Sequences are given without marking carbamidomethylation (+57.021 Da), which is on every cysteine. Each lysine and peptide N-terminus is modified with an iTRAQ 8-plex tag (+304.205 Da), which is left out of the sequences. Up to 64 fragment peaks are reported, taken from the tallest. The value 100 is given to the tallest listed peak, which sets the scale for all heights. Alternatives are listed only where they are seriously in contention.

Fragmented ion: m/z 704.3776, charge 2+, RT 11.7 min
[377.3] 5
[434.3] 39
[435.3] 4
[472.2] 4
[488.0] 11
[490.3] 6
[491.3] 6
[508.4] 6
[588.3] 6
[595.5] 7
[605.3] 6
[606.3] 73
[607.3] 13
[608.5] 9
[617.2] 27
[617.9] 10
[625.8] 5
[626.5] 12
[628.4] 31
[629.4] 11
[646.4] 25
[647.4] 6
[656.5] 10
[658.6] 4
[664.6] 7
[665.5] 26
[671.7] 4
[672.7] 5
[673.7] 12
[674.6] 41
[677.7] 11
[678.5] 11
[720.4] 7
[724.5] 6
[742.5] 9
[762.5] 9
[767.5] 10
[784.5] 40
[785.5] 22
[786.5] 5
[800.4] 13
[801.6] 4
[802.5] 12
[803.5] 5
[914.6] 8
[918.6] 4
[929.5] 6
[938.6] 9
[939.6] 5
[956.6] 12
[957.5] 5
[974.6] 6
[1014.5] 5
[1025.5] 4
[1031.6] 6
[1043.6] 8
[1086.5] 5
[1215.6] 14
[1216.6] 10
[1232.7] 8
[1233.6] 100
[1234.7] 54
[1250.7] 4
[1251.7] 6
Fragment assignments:
| m/z | ion |
|---|---|
| 377.3 | y3 +SDR |
| 490.3 | y4 +I |
| 646.4 | y6 +GV |
| 802.5 | y7 +R |
| 974.6 | y9 +GD |
| 488.0 | y9^2+ |
| 434.3 | b1 +E |
| 491.3 | b2 +G |
| 606.3 | b3 +D |
| 762.5 | b4 +R |
| 918.6 | b6 +GV |
| 1031.6 | b7 +I |
| 1233.6 | b9 +SD |
| 472.2 | y4-18 |
| 956.6 | y9-18 |
| 588.3 | b3-18 |
| 1215.6 | b9-18 |
| 435.3 | b1 isotope |
| 607.3 | b3 isotope |
| 647.4 | y6 isotope |
| 803.5 | y7 isotope |
| 1216.6 | b9-18 isotope |
| 1234.7 | b9 isotope |
Plausible peptides: {"EGDRGVISDR": "99%"}
Modifications: only the fixed ones; Elemental formula: C50[13C]7H98N19[15N]O21; Calculated mass: 1406.7421 Da; Error: -1.0 ppm; Precursor neutral mass: 1406.741 Da; Order taken from the database: G5-V6, S8-D9

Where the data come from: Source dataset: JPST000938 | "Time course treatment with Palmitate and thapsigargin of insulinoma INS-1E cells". This sample is of Rattus rattus origin. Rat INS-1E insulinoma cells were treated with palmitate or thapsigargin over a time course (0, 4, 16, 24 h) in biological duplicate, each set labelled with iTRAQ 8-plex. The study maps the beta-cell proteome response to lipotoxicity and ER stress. Sample details: material: INS-1E insulinoma cells; strain: INS-1E. The digestion used trypsin. Precursors were fragmented using CID; instrument: LTQ Orbitrap Velos. Fragments were measured at unit resolution, so match them within 0.5 m/z.